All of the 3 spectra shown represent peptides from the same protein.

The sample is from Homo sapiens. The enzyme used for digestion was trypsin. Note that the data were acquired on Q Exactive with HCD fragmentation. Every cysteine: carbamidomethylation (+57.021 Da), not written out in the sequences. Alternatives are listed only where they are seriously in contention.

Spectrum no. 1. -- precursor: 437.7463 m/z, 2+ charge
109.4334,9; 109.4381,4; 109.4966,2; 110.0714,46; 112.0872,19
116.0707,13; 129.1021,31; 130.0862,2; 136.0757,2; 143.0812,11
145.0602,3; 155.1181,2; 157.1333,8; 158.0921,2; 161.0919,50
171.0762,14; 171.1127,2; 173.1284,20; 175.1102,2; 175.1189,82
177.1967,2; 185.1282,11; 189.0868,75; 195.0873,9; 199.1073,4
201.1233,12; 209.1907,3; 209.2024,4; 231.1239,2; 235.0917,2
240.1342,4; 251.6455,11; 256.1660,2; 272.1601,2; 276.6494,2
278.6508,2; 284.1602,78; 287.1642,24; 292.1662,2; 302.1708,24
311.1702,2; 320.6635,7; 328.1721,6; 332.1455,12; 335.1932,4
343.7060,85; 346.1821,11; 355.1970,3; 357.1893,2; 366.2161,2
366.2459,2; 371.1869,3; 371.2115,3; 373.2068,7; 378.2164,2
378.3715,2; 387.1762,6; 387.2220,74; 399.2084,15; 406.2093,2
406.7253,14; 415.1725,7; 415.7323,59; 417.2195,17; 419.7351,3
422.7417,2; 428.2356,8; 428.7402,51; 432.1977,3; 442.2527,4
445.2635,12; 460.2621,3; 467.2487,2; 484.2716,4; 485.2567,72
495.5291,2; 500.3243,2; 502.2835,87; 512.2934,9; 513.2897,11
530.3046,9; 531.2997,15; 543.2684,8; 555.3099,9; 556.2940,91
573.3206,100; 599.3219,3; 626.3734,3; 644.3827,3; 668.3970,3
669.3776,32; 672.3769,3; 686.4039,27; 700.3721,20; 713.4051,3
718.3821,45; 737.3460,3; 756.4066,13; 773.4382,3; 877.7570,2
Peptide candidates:
1. TSLAGGGRR (confidence 99%)
Peak labels: 112.09 -> imm R-NH3, 157.13 -> internal-LA-CO, 158.09 -> y1-NH3, 161.09 -> a2, 171.08 -> b2-H2O, 173.13 -> internal-SL-CO, 175.12 -> y1, 185.13 -> internal-LA, 189.09 -> b2, 201.12 -> internal-SL, 251.65 -> y5^2, 272.16 -> internal-SLA, 278.65 -> y6-NH3^2, 284.16 -> b3-H2O, 287.16 -> y6^2, 302.17 -> b3, 328.17 -> internal-GGGR, 335.19 -> y7-NH3^2, 343.71 -> y7^2, 355.20 -> b4-H2O, 371.21 -> y3-NH3, 373.21 -> b4, 378.22 -> y8-H2O^2, 387.22 -> y8^2, 428.24 -> y4-NH3, 428.74 -> precursor-H2O^2, 445.26 -> y4, 485.26 -> y5-NH3, 502.28 -> y5, 556.29 -> y6-NH3, 573.32 -> y6, 669.38 -> y7-NH3, 672.38 -> a8, 686.40 -> y7, 700.37 -> b8, 756.41 -> y8-NH3, 773.44 -> y8

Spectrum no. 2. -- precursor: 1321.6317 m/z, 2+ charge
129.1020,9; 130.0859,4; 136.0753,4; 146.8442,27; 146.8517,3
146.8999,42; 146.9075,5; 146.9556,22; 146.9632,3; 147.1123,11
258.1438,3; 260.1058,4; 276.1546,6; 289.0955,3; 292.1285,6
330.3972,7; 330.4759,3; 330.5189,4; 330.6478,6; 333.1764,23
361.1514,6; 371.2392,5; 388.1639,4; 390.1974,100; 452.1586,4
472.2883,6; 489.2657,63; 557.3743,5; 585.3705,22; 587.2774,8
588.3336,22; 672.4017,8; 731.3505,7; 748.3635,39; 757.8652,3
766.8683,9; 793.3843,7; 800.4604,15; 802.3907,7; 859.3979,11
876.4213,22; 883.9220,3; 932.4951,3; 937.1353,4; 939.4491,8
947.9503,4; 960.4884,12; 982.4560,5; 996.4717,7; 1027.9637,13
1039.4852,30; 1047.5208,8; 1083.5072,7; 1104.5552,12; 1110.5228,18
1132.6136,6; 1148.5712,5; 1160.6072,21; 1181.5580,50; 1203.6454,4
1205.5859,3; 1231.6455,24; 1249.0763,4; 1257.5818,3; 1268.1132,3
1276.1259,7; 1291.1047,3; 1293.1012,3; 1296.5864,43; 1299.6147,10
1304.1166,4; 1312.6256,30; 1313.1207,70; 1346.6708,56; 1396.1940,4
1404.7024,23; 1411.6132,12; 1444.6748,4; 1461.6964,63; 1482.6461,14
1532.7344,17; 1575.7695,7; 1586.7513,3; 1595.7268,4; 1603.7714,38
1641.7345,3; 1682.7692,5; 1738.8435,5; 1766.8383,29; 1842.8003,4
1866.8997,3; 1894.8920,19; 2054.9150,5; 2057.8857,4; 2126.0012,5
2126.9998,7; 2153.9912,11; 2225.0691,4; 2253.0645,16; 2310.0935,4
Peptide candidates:
1. RTLTISQCSLADDAAYQCVVGGEK (confidence 99%)
Peak labels: 129.10 -> y1-H2O, 130.09 -> y1-NH3, 136.08 -> imm Y, 147.11 -> y1, 258.14 -> y2-H2O, 260.11 -> internal-CV, 276.15 -> y2, 289.10 -> internal-QC, 292.13 -> internal-YQ, 333.18 -> y3, 361.15 -> internal-CSL, 371.24 -> b3, 388.16 -> internal-QCV, 390.20 -> y4, 452.16 -> internal-YQC, 472.29 -> b4, 489.27 -> y5, 557.37 -> a5, 585.37 -> b5, 588.33 -> y6, 672.40 -> b6, 731.35 -> b13^2, 748.36 -> y7, 757.87 -> b14-H2O^2, 766.87 -> b14^2, 793.38 -> b15-H2O^2, 800.46 -> b7, 802.39 -> b15^2, 859.40 -> y8-NH3, 876.42 -> y8, 883.92 -> b16^2, 932.50 -> a8, 947.95 -> b17^2, 960.49 -> b8, 1027.96 -> b18^2, 1039.49 -> y9, 1047.52 -> b9, 1110.52 -> y10, 1132.61 -> a10, 1160.61 -> b10, 1181.56 -> y11, 1203.65 -> a11, 1231.65 -> b11, 1296.59 -> y12, 1312.63 -> precursor-H2O^2, 1313.12 -> precursor-NH3^2, 1346.67 -> b12, 1411.61 -> y13, 1444.67 -> b13-NH3, 1461.70 -> b13, 1482.65 -> y14, 1532.73 -> b14, 1575.77 -> a15, 1586.75 -> b15-NH3, 1595.73 -> y15, 1603.77 -> b15, 1682.77 -> y16, 1738.84 -> a16, 1766.84 -> b16, 1842.80 -> y17, 1866.90 -> a17, 1894.89 -> b17, 2054.92 -> b18, 2057.89 -> y19, 2126.00 -> a19, 2127.00 -> a19 13C, 2153.99 -> b19, 2225.07 -> a20, 2253.06 -> b20, 2310.09 -> b21

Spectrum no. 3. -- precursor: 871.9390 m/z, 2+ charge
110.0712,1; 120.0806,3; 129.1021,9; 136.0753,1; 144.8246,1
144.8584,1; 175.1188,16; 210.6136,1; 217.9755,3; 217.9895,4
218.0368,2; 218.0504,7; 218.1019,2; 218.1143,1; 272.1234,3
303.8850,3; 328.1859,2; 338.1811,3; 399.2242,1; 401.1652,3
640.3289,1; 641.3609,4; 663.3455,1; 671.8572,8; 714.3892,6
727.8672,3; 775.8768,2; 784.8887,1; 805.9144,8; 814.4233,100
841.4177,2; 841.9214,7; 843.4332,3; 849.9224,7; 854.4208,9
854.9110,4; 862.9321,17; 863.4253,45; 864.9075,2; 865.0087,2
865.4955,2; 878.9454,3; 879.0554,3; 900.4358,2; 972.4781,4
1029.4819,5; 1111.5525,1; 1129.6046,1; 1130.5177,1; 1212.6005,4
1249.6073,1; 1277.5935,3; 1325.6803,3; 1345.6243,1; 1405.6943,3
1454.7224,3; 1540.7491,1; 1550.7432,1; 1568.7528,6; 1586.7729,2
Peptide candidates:
1. DGVELTREETFKYR (confidence 99%)
Peak labels: 120.08 -> imm F, 136.08 -> imm Y, 175.12 -> y1, 272.12 -> b3, 338.18 -> y2, 399.22 -> internal-GVEL, 401.17 -> b4, 663.35 -> y10-NH3^2, 671.86 -> y10^2, 714.39 -> y5, 727.87 -> y11-NH3^2, 775.88 -> b13-H2O^2, 784.89 -> b13^2, 805.91 -> y13-NH3^2, 814.42 -> y13^2, 843.43 -> y6, 862.93 -> precursor-H2O^2, 863.43 -> precursor-NH3^2, 900.44 -> b8, 972.48 -> y7, 1029.48 -> b9, 1111.55 -> y8-NH3, 1130.52 -> b10, 1212.60 -> y9-NH3, 1249.61 -> a11, 1277.59 -> b11, 1325.68 -> y10-NH3, 1405.69 -> b12, 1454.72 -> y11-NH3, 1540.75 -> a13, 1550.74 -> b13-H2O, 1568.75 -> b13

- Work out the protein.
  Myosin-binding protein C, cardiac-type (MYBPC3, Q14896).

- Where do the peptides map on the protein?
  TSLAGGGRR (274-282), RTLTISQCSLADDAAYQCVVGGEK (419-442), DGVELTREETFKYR (489-502).

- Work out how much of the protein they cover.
  47 of the 1274 residues, or 4%.